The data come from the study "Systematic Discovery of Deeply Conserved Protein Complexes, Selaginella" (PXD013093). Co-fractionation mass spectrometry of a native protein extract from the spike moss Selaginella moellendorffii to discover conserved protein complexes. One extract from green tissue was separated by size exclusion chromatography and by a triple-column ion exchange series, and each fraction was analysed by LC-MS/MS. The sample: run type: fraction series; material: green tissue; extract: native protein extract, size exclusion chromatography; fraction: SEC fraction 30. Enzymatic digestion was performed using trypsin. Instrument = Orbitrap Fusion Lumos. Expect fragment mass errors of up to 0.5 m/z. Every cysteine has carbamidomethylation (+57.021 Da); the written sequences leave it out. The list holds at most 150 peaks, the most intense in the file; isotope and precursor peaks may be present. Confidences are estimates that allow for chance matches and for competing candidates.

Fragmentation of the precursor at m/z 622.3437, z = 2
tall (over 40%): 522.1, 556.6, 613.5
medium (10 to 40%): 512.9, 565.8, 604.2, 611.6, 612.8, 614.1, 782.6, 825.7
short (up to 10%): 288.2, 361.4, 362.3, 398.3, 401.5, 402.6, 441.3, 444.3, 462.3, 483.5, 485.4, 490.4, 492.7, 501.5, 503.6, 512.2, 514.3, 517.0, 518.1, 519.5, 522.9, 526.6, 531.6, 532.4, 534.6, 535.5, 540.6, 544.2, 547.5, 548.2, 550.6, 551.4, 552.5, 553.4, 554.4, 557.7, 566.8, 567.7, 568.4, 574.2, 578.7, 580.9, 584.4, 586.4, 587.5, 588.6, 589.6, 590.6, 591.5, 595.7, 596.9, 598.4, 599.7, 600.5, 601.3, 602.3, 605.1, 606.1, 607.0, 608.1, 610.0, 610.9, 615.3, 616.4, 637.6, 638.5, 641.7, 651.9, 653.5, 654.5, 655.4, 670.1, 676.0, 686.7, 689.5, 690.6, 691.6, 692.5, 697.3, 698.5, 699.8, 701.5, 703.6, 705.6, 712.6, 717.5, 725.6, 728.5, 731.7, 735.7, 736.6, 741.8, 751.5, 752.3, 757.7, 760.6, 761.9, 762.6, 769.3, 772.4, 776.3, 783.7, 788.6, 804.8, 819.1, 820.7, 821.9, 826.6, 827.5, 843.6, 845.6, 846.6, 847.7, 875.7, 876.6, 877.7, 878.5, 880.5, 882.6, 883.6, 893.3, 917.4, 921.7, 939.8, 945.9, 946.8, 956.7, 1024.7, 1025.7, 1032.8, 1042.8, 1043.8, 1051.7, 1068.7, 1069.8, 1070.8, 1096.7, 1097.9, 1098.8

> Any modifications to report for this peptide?
No, none to report.

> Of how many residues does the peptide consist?
12 amino acid residues.

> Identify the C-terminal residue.
That is arginine (R).

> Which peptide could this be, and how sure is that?
GGSPYGNPLLLR
Confidence in the match: 99%

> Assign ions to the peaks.
- 288.2: y2
- 611.6: y5
- 782.6: y7
- 522.1: y9++
- 565.8: y10++
- 462.3: b5
- 556.6: y10-H2O++
- 615.3: b7-H2O
- 613.5: parent-H2O++
- 616.4: b7-H2O M+1
- 783.7: y7 M+1

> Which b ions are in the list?
b5.